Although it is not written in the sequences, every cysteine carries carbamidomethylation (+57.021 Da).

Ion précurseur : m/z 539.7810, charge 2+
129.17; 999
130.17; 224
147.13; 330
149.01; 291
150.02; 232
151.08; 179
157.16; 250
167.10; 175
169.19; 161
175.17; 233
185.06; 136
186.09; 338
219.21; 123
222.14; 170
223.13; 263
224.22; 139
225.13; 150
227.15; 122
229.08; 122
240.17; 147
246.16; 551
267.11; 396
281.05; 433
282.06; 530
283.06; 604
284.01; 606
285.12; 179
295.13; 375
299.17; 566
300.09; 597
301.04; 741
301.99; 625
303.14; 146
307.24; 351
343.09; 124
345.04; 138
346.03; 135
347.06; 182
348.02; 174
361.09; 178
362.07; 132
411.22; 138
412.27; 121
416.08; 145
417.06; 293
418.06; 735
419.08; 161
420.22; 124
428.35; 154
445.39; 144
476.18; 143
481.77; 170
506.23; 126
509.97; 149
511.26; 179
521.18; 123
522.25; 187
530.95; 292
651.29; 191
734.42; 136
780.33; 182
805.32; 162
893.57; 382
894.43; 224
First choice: GKLESGSICK
Match confidence: 0.99
Modified residues: only the fixed ones
Chemical formula: C44H79N13O16S
Theoretical neutral mass: 1077.5488 Da
Intensity explained: 30%
Bond coverage: 7 of 9
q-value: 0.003
From protein: Eukaryotic peptide chain release factor GTP-binding subunit ERF3A (GSPT1, P15170)
Cleavage: one end was not made by the enzyme
Residues whose order the peaks leave open: G6-I8
What each peak is: y1-18 at 129.17; y1 at 147.13; b2-17 at 169.19; b2 at 186.09; y5^2+ at 283.06; b3 at 299.17; y2 at 307.24; b4-17 at 411.22; b4 at 428.35; y9^2+ at 511.26; prec-18^2+ at 530.95; y6 at 651.29; y7 at 780.33; y8 at 893.57; y8 M+1 at 894.43

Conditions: Origin (species): Homo sapiens. Cells lysed in T-PER with sonication, FASP trypsin digestion, high-pH reversed-phase tip fractionation into six fractions; nanoLC C18 80-min gradient on Orbitrap Fusion Lumos, DDA with HCD and ion-trap MS2. The peptides come from proteins digested with trypsin. Note that fragmentation was by HCD. Fragment m/z values are accurate only to about 0.5.